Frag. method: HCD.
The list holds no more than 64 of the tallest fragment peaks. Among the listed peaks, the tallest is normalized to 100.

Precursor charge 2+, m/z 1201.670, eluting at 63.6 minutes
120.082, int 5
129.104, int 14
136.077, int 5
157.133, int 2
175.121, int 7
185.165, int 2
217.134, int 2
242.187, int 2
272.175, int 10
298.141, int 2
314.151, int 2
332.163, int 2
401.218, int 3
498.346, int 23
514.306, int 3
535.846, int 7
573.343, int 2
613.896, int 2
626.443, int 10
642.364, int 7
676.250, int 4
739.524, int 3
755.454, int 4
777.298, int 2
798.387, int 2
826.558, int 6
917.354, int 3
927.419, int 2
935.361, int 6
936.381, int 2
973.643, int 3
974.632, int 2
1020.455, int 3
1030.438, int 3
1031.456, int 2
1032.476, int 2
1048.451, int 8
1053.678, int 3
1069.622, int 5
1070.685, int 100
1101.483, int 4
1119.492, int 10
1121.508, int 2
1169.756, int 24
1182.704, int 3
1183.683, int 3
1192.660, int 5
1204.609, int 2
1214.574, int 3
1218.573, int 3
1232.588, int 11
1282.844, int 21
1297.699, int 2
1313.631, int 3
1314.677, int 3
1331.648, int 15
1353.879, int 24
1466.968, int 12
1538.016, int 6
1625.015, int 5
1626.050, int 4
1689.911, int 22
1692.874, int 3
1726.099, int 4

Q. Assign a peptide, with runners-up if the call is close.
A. C[+57.0215]IKDC[+57.0215]TSALALVPFSIKPLLR
Certainty: 90%

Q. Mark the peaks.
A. 1070.685 y9, 1353.879 y12, 1169.756 y10, 498.346 y4, 1282.844 y11, 1466.968 y13, 626.443 y5, 175.121 y1, 826.558 y7, 1538.016 y14, 120.082 imm(F), 1625.015 y15, 1726.099 y16, 973.643 y8, 1314.677 b12-H2O, 739.524 y6, 573.343 int(PFSIK), 332.163 int(PFS), 314.151 int(PFS-H2O)

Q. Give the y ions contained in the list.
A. y1, y4, y5, y6, y7, y8, y9, y10, y11, y12, y13, y14, y15 and y16.